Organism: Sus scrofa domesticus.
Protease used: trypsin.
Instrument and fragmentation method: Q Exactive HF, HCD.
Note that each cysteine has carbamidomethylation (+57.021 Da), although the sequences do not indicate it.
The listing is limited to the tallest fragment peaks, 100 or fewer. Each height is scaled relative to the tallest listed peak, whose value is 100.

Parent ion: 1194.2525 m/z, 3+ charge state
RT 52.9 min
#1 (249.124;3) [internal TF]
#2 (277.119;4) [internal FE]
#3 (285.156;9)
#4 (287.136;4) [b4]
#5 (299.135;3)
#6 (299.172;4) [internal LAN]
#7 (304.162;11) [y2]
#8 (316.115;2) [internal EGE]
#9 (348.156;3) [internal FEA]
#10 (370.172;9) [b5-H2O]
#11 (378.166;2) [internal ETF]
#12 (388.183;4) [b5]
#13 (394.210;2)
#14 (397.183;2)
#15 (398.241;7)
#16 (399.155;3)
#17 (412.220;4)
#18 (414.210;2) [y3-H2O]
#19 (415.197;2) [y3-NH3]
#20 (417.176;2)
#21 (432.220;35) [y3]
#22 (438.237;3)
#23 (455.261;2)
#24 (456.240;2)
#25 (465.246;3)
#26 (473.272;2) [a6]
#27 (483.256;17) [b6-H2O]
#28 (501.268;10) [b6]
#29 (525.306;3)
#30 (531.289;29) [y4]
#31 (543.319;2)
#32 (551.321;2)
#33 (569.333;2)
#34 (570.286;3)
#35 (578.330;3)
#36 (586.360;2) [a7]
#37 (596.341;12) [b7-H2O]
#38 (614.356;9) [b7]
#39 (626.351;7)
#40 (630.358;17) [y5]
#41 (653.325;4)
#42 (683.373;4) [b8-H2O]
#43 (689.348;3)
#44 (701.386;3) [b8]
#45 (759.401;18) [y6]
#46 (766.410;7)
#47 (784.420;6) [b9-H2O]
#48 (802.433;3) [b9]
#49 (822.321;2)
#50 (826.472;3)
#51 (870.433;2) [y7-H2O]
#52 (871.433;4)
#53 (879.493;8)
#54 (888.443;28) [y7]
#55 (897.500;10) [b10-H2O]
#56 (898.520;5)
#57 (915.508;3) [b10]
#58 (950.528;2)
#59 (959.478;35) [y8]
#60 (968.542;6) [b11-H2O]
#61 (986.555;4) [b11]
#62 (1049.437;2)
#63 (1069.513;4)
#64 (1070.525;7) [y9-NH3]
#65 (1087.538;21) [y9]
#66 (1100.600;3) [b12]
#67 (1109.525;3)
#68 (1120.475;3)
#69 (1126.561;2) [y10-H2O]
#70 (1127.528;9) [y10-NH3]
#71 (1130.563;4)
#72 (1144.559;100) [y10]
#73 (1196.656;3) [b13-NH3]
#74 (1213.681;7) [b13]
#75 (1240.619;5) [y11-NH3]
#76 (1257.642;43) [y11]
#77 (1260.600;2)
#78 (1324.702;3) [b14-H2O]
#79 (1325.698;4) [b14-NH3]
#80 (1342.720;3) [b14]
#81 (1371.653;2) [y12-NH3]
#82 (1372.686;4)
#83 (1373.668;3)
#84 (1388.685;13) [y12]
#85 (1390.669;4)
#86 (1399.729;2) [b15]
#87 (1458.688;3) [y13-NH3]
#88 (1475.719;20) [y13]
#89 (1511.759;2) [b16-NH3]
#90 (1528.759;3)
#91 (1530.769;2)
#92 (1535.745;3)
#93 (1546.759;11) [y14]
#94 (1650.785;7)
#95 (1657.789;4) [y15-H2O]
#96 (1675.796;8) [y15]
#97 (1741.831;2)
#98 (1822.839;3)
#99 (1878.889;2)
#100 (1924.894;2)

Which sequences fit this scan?
ASGATILSTLANLEGEETFEASMLGQAEEVVQER
Posterior probability: 0.99
Other candidates: none in contention

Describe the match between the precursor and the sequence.
That is an error of +3.0 ppm, since the calculated m/z is 1194.2490.

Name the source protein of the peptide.
T-complex protein 1 subunit alpha (A0A8D1D132), residues 325 to 358; the same sequence is also encoded elsewhere (other genes: 7).